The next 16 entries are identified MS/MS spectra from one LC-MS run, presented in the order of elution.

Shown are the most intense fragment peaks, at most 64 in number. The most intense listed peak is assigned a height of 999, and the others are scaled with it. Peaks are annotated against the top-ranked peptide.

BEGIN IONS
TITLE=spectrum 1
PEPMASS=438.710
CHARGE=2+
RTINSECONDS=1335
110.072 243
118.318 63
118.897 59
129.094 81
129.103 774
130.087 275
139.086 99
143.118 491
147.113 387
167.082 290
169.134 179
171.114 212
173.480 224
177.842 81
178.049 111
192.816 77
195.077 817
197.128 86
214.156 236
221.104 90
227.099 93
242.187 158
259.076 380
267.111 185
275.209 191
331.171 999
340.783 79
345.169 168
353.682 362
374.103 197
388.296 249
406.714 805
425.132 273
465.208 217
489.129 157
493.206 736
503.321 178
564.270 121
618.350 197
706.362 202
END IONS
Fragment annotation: 147.113 (y1 +K); 275.209 (y2 +K); 388.296 (y3 +L); 503.321 (y4 +D); 618.350 (y5 +D); 259.076 (b2 +[-17.0265]-QM[+15.9949]); 374.103 (b3 +D); 489.129 (b4 +D); 129.103 (y1-H2O); 130.087 (y1-NH3); 195.077 (b2-CH4SO); 425.132 (b4-CH4SO); 406.714 (precursor-CH4SO++)
Candidate peptides:
1) [-17.0265]-QM[+15.9949]DDLKK - 0.99
Modifications: cyclisation to pyroglutamate on the N-terminus and oxidation on M2 | Order not fixed by the main ion series: Q1-M2

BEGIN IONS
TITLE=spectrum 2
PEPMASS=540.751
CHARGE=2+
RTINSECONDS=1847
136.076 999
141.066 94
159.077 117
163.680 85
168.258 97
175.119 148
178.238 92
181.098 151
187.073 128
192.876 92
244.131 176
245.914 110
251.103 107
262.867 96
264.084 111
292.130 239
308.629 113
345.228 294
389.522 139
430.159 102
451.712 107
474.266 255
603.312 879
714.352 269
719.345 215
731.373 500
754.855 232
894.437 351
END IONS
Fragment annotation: 175.119 (y1 +R); 345.228 (y3 +GL); 474.266 (y4 +E); 603.312 (y5 +E); 731.373 (y6 +Q); 894.437 (y7 +Y); 187.073 (b2 +AD); 714.352 (y6-NH3); 159.077 (a2); 292.130 (int(YQ)); 136.076 (imm(Y))
Candidate peptides:
1) ADYQEEGLR - 0.99
Modifications: none | Order not fixed by the main ion series: A1-D2, G7-L8

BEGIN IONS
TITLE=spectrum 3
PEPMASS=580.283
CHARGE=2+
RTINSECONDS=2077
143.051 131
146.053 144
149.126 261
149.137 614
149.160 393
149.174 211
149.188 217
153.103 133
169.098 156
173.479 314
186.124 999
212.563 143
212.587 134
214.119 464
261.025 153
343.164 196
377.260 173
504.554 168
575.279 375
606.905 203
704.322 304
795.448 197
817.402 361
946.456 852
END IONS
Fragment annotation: 575.279 (y5); 704.322 (y6 +E); 817.402 (y7 +L); 946.456 (y8 +E); 214.119 (b2 +NV); 343.164 (b3 +E); 186.124 (a2)
Candidate peptides:
1) NVELEGDVER - 0.90
Modifications: none | Order not fixed by the main ion series: N1-V2, G6-R10

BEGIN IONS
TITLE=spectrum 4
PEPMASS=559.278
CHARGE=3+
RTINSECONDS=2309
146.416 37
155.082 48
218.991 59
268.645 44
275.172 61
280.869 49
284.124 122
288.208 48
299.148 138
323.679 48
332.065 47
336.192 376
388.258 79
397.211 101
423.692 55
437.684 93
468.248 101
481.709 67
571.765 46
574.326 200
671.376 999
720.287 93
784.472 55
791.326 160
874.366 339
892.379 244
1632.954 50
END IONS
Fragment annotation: 275.172 (y3 +AGK); 388.258 (y4 +L); 574.326 (y6 +GE); 671.376 (y7 +P); 336.192 (y7++); 784.472 (y8 +L); 720.287 (b6); 791.326 (b7 +A); 892.379 (b8 +T); 874.366 (b8-H2O); 437.684 (b8-H2O++); 571.765 (b11-NH3++); 155.082 (int(PG)); 284.124 (int(PGE)); 397.211 (int(LPGE)); 468.248 (int(PGELA))
Candidate peptides:
1) KTEEAC[+58.0055]ATLPGELAGK - 0.90
Modifications: carboxymethylation on C6 | Order not fixed by the main ion series: K1-C6, G11-E12, A14-K16

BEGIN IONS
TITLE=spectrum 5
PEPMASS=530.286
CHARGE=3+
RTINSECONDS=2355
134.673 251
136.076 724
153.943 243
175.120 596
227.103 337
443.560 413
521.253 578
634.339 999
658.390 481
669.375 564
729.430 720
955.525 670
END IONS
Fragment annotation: 175.120 (y1 +R); 658.390 (y5); 729.430 (y6 +A); 955.525 (y8 +PE); 521.253 (b5); 634.339 (b6 +L); 227.103 (int(PE))
Candidate peptides:
1) HPGTQLPEAQEIIR - 0.90
Modifications: none | Order not fixed by the main ion series: H1-Q5, P7-E8, Q10-I13

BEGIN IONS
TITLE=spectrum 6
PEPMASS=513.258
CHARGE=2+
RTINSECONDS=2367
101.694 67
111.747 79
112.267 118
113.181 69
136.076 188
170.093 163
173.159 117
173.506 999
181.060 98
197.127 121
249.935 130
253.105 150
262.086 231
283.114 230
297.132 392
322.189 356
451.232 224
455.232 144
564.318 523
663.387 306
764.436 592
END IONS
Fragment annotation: 322.189 (y2 +FR); 451.232 (y3 +E); 564.318 (y4 +I); 663.387 (y5 +V); 764.436 (y6 +T); 262.086 (b2 +NM[+15.9949])
Candidate peptides:
1) NM[+15.9949]TVIEFR - 0.99
Modifications: oxidation on M2 | Order not fixed by the main ion series: N1-M2, F7-R8

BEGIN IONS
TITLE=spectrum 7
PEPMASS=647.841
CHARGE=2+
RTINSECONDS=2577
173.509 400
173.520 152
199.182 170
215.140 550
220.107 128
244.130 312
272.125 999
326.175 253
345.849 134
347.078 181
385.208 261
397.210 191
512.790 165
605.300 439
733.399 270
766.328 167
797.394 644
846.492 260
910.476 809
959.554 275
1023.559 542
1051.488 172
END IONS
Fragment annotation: 797.394 (y6); 910.476 (y7 +L); 1023.559 (y8 +I); 272.125 (b3 +DGV); 385.208 (b4 +I); 244.130 (a3); 215.140 (int(TL))
Candidate peptides:
1) DGVILC[+58.0055]TLM[+15.9949]KK - 0.90
Modifications: carboxymethylation on C6 and oxidation on M9 | Order not fixed by the main ion series: D1-V3, C6-K11

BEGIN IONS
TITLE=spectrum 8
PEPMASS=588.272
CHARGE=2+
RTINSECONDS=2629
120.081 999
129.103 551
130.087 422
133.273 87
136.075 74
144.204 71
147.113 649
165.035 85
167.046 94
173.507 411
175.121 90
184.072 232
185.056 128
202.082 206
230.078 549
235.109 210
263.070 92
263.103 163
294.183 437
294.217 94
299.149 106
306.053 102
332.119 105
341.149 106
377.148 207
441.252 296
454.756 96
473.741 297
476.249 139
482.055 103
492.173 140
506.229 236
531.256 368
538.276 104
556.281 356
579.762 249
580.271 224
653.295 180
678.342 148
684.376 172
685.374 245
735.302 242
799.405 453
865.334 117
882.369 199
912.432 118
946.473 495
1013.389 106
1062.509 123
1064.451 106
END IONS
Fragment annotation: 147.113 (y1 +K); 294.183 (y2 +F); 441.252 (y3 +F); 556.281 (y4 +D); 684.376 (y5 +K); 799.405 (y6 +D); 946.473 (y7 +F); 473.741 (y7++); 531.256 (y8++ +D); 230.078 (b2 +ND); 377.148 (b3 +F); 492.173 (b4 +D); 735.302 (b6 +KD); 882.369 (b7 +F); 129.103 (y1-H2O); 130.087 (y1-NH3); 202.082 (a2); 579.762 (precursor-NH3++); 235.109 (int(DF-CO)); 263.103 (int(DF)); 506.229 (int(DFDK)); 120.081 (imm(F))
Candidate peptides:
1) NDFDKDFFK - 0.99
Modifications: none | Order not fixed by the main ion series: none

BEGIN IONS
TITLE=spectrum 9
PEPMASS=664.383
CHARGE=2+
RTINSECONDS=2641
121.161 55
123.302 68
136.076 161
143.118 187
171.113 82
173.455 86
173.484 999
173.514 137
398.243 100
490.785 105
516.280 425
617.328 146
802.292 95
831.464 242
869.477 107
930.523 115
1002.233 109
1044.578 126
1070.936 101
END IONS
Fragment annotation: 516.280 (y5); 617.328 (y6 +T); 831.464 (y8 +TL); 930.523 (y9 +V); 1044.578 (y10 +N); 171.113 (b2 +AV); 398.243 (b4 +LN); 143.118 (a2)
Candidate peptides:
1) AVLNVTLTPSQGK - 0.99
Modifications: none | Order not fixed by the main ion series: A1-V2, T6-L7, P9-K13

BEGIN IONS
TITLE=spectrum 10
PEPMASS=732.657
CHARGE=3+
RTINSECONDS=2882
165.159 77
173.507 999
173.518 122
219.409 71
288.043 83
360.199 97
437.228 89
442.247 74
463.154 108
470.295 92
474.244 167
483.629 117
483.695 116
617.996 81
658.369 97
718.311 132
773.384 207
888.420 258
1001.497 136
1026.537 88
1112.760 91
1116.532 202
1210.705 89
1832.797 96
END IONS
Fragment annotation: 360.199 (y3 +GQR); 474.244 (y4 +N); 658.369 (y6 +AL); 773.384 (y7 +D); 888.420 (y8 +D); 1001.497 (y9 +L); 1116.532 (y10 +D); 463.154 (b4); 718.311 (b7 +IAA)
Candidate peptides:
1) M[+15.9949]EADIAAM[+15.9949]QSDLDDALNGQR - 0.90
Modifications: oxidation on M1 and oxidation on M8 | Order not fixed by the main ion series: M1-D4, I5-A7, M8-S10, A15-L16, G18-R20

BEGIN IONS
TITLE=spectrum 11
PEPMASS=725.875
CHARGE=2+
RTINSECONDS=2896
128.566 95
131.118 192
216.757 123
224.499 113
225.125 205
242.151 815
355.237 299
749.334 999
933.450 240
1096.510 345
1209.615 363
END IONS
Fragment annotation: 749.334 (y7); 933.450 (y9 +AL); 1096.510 (y10 +Y); 1209.615 (y11 +L); 242.151 (b2 +LQ); 355.237 (b3 +L); 225.125 (b2-NH3)
Candidate peptides:
1) LQLYALPSSDESK - 0.90
Modifications: none | Order not fixed by the main ion series: L1-Q2, A5-L6, P7-K13

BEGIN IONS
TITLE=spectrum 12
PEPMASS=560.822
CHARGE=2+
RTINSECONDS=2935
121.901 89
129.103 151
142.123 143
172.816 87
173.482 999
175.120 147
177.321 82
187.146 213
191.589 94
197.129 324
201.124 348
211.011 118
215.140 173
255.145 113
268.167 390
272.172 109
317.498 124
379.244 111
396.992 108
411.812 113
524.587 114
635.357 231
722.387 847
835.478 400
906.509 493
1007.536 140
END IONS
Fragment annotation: 175.120 (y1 +R); 272.172 (y2 +P); 635.357 (y5 +SYI); 722.387 (y6 +S); 835.478 (y7 +L); 906.509 (y8 +A); 215.140 (b2 +LT); 255.145 (y2-NH3); 197.129 (b2-H2O); 268.167 (b3-H2O); 187.146 (a2); 201.124 (int(LS))
Candidate peptides:
1) LTALSSYIPR - 0.99
Modifications: none | Order not fixed by the main ion series: L1-T2, S6-I8

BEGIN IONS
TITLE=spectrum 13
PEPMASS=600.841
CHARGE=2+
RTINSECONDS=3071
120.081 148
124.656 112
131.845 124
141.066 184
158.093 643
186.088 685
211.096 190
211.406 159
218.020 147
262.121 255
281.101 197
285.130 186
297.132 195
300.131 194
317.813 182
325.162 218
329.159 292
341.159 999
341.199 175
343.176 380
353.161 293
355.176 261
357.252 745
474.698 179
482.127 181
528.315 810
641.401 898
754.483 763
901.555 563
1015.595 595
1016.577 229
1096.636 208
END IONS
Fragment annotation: 357.252 (y3 +PLK); 528.315 (y5 +GN); 641.401 (y6 +I); 754.483 (y7 +L); 901.555 (y8 +F); 1015.595 (y9 +N); 186.088 (b2 +NA); 300.131 (b3 +N); 158.093 (a2); 262.121 (int(NF)); 120.081 (imm(F))
Candidate peptides:
1) NANFLIGNPLK - 0.99
Modifications: none | Order not fixed by the main ion series: N1-A2, G7-N8, P9-K11

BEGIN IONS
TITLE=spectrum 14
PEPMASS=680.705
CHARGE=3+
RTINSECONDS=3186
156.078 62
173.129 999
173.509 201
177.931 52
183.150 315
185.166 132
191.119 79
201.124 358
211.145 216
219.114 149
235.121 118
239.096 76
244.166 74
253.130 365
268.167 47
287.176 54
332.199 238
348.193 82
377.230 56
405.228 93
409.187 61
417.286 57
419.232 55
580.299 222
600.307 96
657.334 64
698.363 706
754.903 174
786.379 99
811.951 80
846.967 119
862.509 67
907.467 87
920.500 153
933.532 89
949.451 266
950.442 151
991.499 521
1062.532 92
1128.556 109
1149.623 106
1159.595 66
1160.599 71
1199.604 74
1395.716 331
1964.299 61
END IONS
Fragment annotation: 991.499 (y9); 1128.556 (y10 +H); 1199.604 (y11 +A); 600.307 (y11++); 1395.716 (y13 +PV); 698.363 (y13++); 754.903 (y14++ +L); 846.967 (y16++ +AL); 920.500 (y17++ +F); 201.124 (b2 +TV); 348.193 (b3 +F); 419.232 (b4 +A); 173.129 (a2); 183.150 (int(LP-CO)); 191.119 (int(FA-CO)); 211.145 (int(LP)); 219.114 (int(FA)); 235.121 (int(HP)); 268.167 (int(PVA)); 332.199 (int(FAL)); 405.228 (int(PVAH))
Candidate peptides:
1) TVFALLPVAHPEESTLSTK - 0.90
Modifications: none | Order not fixed by the main ion series: T1-V2, P7-V8, P11-K19

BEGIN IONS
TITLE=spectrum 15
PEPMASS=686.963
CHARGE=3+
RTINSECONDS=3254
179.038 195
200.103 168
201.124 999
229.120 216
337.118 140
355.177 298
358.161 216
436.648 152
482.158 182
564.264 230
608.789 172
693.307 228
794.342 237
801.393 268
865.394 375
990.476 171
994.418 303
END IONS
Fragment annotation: 564.264 (y4); 693.307 (y5 +E); 794.342 (y6 +T); 865.394 (y7 +A); 994.418 (y8 +E); 229.120 (b2 +DL); 358.161 (b3 +E); 801.393 (y7-CH4SO); 201.124 (a2); 200.103 (int(AQ))
Candidate peptides:
1) DLELSC[+58.0055]AQFEATEQNM[+15.9949]R - 0.90
Modifications: carboxymethylation on C6 and oxidation on M16 | Order not fixed by the main ion series: D1-L2, L4-F9, Q14-R17

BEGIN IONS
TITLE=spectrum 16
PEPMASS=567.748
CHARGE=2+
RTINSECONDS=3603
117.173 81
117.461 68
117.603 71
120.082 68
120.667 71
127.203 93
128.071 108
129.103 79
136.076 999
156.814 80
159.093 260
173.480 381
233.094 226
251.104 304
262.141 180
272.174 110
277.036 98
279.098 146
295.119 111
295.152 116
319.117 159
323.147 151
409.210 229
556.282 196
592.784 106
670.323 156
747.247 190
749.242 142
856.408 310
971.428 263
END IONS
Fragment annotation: 262.141 (y2 +DK); 409.210 (y3 +F); 556.282 (y4 +F); 670.323 (y5 +N); 856.408 (y6 +W); 971.428 (y7 +D); 279.098 (b2 +YD); 129.103 (y1-H2O); 251.104 (a2); 120.082 (imm(F)); 136.076 (imm(Y)); 159.093 (imm(W))
Candidate peptides:
1) YDWNFFDK - 0.99
Modifications: none | Order not fixed by the main ion series: D7-K8

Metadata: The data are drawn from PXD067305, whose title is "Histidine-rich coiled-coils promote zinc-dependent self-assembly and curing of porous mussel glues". The sample analysed here came from Mytilus edulis. Peptides were generated by digestion with trypsin. Acquired on Orbitrap Fusion.